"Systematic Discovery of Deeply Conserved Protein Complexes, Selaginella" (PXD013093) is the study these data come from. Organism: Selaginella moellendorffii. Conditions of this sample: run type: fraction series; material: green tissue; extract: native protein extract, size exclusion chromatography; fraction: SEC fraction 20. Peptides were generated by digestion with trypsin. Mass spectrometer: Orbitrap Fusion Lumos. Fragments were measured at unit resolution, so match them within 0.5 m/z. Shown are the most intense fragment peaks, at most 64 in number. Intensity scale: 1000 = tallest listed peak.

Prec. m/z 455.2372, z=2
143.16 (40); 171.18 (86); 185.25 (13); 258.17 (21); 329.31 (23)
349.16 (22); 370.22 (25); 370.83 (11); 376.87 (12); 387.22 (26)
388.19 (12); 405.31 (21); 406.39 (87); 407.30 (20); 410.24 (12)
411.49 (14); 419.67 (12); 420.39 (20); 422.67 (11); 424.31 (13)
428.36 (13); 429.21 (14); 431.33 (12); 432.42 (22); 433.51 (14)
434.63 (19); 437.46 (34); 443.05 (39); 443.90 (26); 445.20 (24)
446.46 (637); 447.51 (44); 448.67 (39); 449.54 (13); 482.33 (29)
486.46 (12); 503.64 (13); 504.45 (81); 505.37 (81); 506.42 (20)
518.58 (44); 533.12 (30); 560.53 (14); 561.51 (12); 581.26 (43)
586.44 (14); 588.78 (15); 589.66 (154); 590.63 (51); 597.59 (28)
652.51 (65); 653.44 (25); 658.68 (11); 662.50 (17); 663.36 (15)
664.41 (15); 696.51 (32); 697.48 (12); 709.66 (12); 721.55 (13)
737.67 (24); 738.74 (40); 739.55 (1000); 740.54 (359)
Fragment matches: y4 at 406.39, y5 +V at 505.37, y6 +F at 652.51, y7 +S at 739.55, b2 +AV at 171.18, b3 +S at 258.17, b4 +F at 405.31, b5 +V at 504.45, prec-H2O++ at 446.46, y4 iso1 at 407.30, y5 iso1 at 506.42, y6 iso1 at 653.44, y7 iso1 at 740.54
Peptide call: AVSFVGSDK - high
Mass error: -0.5 ppm; Explained intensity: 67%; Bond coverage: 4 of 8; Residues the ladder does not order: A1-V2, G6-K9